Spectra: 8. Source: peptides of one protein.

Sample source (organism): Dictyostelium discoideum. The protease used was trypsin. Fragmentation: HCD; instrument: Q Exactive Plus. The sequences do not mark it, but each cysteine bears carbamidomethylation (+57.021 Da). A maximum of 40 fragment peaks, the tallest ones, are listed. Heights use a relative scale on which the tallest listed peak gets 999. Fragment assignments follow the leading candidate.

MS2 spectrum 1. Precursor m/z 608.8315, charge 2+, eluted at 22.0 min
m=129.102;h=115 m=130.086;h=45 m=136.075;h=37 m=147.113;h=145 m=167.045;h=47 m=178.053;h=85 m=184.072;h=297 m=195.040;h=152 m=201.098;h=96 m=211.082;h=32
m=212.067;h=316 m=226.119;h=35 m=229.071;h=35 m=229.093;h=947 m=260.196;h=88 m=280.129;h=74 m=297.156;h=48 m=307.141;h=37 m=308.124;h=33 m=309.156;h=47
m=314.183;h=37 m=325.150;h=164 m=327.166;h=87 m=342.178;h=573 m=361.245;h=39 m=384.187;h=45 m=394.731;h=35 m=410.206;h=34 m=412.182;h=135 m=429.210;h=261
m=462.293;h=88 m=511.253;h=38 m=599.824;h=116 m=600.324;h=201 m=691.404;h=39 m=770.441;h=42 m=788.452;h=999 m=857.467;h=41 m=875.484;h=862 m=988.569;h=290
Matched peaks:
- 788.452: y7
- 229.093: b2
- 875.484: y8
- 342.178: b3
- 212.067: b2-NH3
- 988.569: y9
- 429.210: b4
- 600.324: p-NH3++
- 325.150: b3-NH3
- 147.113: y1
- 412.182: b4-NH3
- 599.824: p-H2O++
- 129.102: y1-H2O
- 201.098: a2
- 260.196: y2
- 462.293: y4
- 327.166: internal PTQ
- 309.156: internal PTQ-H2O
- 130.086: y1-NH3
- 770.441: y7-H2O
- 857.467: y8-H2O
- 361.245: y3
- 691.404: y6
- 314.183: a3
- 394.731: y7++
- 211.082: b2-H2O
Sequences that fit: {"NNLSPTQTTLK": "99%"}

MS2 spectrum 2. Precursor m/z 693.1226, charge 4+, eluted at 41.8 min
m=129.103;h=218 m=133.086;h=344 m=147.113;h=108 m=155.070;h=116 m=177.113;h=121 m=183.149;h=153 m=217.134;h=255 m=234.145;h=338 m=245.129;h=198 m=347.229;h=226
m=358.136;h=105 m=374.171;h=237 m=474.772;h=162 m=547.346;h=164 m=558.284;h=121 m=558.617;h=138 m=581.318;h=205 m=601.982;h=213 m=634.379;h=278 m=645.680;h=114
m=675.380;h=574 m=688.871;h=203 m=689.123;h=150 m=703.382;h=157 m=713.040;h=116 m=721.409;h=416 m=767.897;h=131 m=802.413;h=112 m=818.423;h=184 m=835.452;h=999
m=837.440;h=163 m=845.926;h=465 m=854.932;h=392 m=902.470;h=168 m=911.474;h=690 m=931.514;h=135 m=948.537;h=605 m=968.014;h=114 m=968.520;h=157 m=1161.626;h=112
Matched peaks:
- 835.452: y8
- 911.474: b17++
- 948.537: y9
- 845.926: b16-H2O++
- 721.409: y7
- 854.932: b16++
- 234.145: y2
- 634.379: y6
- 217.134: internal PF-CO
- 374.171: internal PFE
- 347.229: y3
- 129.103: b2++
- 581.318: b11++
- 688.871: p-NH3++++
- 245.129: internal PF
- 818.423: y8-NH3
- 902.470: b17-H2O++
- 547.346: y5
- 474.772: y9++
- 703.382: b13++
- 968.520: b18++ M+1
- 689.123: p-NH3++++ M+1
- 931.514: y9-NH3
- 767.897: b14++
- 968.014: b18++
- 645.680: b18+++
- 802.413: b15-H2O++
- 1161.626: b11
- 147.113: y1
Sequences that fit: {"KKPISSTFNASPFESSIINSSSILSK": "99%"}

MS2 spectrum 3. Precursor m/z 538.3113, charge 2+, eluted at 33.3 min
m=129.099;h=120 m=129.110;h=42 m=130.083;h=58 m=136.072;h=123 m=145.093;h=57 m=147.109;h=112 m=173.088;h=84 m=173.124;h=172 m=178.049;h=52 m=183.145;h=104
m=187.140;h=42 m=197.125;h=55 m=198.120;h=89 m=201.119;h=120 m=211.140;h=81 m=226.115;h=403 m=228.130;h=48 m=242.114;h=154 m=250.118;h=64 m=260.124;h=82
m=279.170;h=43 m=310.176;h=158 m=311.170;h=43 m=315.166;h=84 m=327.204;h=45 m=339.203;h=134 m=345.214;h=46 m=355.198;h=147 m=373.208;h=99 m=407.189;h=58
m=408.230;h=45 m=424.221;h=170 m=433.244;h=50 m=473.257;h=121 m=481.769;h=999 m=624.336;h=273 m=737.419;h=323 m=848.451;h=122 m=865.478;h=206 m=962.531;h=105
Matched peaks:
- 481.769: y8++
- 737.419: y6
- 624.336: y5
- 865.478: y7
- 424.221: y3
- 310.176: y2
- 339.203: b3
- 848.451: y7-NH3
- 473.257: y8-NH3++
- 962.531: y8
- 315.166: internal SIN
- 407.189: y3-NH3
- 433.244: y7++
Sequences that fit: {"IPQISINYK": "99%"}

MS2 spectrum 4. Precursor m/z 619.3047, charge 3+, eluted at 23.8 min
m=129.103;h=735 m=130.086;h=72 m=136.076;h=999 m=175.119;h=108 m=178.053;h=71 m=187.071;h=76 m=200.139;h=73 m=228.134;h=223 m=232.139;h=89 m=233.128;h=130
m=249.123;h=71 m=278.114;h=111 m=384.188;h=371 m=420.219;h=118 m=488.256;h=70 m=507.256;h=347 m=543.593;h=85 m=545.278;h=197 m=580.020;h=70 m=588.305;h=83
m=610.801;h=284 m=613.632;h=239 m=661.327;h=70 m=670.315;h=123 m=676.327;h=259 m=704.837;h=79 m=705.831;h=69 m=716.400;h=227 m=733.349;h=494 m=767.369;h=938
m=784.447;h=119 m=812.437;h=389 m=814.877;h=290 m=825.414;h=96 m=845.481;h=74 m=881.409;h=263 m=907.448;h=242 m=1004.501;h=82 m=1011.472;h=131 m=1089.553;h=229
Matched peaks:
- 136.076: Imm-Y
- 767.369: y7
- 812.437: b7
- 384.188: y7++
- 507.256: y5
- 881.409: y8
- 613.632: p-NH3+++
- 1089.553: b9
- 545.278: b9++
- 670.315: y6
- 784.447: a7
- 420.219: y4
- 278.114: internal YN
- 175.119: y1
- 232.139: y2
- 488.256: b8++
Sequences that fit: {"IRQNQTAYNPYSTSGR": "99%"}

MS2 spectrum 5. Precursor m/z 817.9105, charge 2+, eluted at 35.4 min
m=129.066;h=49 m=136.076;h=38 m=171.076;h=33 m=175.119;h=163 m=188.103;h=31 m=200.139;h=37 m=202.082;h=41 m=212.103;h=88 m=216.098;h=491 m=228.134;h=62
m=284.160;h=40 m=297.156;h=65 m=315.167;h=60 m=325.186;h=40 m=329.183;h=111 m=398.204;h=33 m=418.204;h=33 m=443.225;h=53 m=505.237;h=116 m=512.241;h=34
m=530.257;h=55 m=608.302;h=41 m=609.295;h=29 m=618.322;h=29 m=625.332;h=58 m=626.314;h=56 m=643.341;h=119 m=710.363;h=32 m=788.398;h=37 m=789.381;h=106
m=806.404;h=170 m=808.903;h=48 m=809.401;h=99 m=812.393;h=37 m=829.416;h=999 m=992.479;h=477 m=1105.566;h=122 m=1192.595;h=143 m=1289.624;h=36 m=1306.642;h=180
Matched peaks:
- 829.416: y7
- 216.098: b2
- 992.479: y8
- 1306.642: y11
- 806.404: b7
- 175.119: y1
- 1192.595: y10
- 1105.566: y9
- 643.341: b6
- 505.237: y4
- 329.183: b3
- 789.381: b7-NH3
- 809.401: p-NH3++
- 212.103: internal PN
- 297.156: internal INS-H2O
- 228.134: internal NI
- 315.167: internal INS
- 625.332: b6-H2O
- 626.314: b6-NH3
- 530.257: b5
- 443.225: b4
- 808.903: p-H2O++
- 202.082: internal NS
- 325.186: internal PNL
- 136.076: Imm-Y
- 812.393: y7-NH3
- 788.398: b7-H2O
- 200.139: internal NI-CO
- 512.241: b5-H2O
- 418.204: y3
- 710.363: y12++
- 188.103: a2
- 618.322: y5
Sequences that fit: {"TNINSLYPNLSQDR": "99%"}

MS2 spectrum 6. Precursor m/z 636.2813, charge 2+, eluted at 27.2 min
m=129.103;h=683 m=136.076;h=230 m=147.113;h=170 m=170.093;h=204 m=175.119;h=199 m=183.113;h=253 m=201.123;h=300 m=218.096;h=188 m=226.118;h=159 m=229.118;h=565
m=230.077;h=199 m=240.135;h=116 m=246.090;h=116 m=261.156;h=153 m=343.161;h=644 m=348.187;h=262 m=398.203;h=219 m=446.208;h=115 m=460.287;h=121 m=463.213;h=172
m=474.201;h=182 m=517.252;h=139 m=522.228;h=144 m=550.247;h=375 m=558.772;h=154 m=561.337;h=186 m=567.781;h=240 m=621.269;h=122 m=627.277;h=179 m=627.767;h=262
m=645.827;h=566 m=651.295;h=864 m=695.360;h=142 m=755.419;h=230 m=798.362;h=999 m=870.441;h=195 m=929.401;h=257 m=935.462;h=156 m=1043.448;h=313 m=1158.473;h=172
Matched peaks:
- 798.362: y7
- 651.295: y6
- 129.103: y1-H2O
- 343.161: b3
- 229.118: b2
- 550.247: y5
- 1043.448: y9
- 201.123: a2
- 627.767: p-NH3++
- 348.187: y3
- 929.401: y8
- 230.077: internal DN
- 218.096: internal NM-CO
- 474.201: b4
- 627.277: p-H2O++
- 463.213: y4
- 1158.473: y10
- 147.113: y1
- 261.156: y2
- 522.228: y9++
- 621.269: b5
- 246.090: internal NM
- 446.208: a4
Sequences that fit: {"LDNMFTSDSNK": "99%"}

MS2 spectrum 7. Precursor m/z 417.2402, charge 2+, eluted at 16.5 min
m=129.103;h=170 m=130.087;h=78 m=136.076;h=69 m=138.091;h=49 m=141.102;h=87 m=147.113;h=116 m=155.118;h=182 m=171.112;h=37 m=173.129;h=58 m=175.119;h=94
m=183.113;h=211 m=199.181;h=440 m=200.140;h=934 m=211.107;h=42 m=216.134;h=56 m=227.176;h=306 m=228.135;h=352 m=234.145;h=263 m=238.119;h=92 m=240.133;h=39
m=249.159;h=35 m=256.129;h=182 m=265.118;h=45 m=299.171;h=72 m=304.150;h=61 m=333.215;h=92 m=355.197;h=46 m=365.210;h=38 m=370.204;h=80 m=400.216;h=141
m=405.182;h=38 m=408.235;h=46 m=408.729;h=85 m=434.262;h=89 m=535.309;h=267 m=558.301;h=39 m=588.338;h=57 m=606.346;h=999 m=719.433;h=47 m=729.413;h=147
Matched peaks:
- 606.346: y6
- 200.140: a2
- 228.135: b2
- 535.309: y5
- 234.145: y2
- 129.103: y1-H2O
- 400.216: b4
- 147.113: y1
- 333.215: y3
- 434.262: y4
- 408.729: p-NH3++
- 130.087: y1-NH3
- 299.171: b3
- 588.338: y6-H2O
- 216.134: y2-H2O
- 719.433: y7
- 408.235: p-H2O++
- 211.107: b2-NH3
Sequences that fit: {"NLATTVSK": "99%"}

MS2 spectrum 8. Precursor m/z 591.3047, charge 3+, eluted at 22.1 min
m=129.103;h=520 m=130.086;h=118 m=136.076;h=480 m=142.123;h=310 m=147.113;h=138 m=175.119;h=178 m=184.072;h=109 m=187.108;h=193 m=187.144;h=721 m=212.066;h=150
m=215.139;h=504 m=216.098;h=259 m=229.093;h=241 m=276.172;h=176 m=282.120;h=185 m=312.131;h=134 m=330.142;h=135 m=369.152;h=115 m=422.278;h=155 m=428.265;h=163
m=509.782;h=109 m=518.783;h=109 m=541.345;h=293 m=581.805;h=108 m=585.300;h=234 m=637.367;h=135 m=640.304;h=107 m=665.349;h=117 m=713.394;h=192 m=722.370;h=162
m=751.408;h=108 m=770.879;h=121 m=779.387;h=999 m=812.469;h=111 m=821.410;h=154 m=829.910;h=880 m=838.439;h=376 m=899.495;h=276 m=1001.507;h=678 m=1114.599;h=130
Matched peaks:
- 779.387: y13++
- 829.910: y14++
- 187.144: a2
- 1001.507: y8
- 129.103: y1-H2O
- 215.139: b2
- 136.076: Imm-Y
- 838.439: y7
- 216.098: internal TN
- 229.093: internal NN
- 585.300: p-H2O+++
- 276.172: internal FK
- 722.370: y12++
- 422.278: y3
- 821.410: y7-NH3
- 147.113: y1
- 637.367: y5
- 330.142: internal TNN
- 312.131: internal TNN-H2O
- 1114.599: y9
- 770.879: y13-NH3++
- 130.086: y1-NH3
- 665.349: y11++
- 751.408: y6
- 640.304: b6-H2O
Sequences that fit: {"ITNNNTIYSNSQFKK": "99%"}

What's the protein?
Nuclear pore complex protein DDB_G0274915 (DDB_G0274915, Q555D2).